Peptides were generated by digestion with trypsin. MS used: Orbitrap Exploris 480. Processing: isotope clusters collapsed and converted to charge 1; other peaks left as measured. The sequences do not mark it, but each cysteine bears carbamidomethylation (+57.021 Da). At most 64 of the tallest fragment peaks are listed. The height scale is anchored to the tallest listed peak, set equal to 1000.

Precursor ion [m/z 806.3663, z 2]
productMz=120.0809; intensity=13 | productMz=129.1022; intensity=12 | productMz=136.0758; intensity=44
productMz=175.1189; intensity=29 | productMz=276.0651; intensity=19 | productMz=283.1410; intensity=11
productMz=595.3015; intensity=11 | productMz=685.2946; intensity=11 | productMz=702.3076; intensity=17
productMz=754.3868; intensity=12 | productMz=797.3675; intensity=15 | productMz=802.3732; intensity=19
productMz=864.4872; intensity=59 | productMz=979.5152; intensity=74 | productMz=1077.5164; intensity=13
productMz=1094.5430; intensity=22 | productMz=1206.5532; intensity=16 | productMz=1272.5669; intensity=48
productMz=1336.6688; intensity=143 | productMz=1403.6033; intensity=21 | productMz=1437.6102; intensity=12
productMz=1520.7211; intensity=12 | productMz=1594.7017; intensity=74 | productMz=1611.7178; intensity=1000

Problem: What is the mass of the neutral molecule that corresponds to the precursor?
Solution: 1610.718 Da [(m/z − 1.00728) × 2].

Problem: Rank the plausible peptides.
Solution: CDIEDDRLAAMFR
Match confidence: secure

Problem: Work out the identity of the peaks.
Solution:
immonium F: 120.0809
y1: 175.1189
b2: 276.0651
y5: 595.3015
prec-H2O++: 797.3675
y7: 864.4872
y8: 979.5152
y9-NH3: 1077.5164
y9: 1094.5430
y10-NH3: 1206.5532
y11: 1336.6688
b12: 1437.6102
prec: 1611.7178

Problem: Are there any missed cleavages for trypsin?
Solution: The sequence shows 1: after R7.

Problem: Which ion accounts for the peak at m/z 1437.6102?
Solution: The peak at m/z 1437.6102 belongs to b12, i.e. the first 12 residues (CDIEDDRLAAMF), charge 1+.

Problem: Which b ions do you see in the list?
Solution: b2 and b12.

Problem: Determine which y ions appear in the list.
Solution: y1, y5, y7, y8, y9 and y11.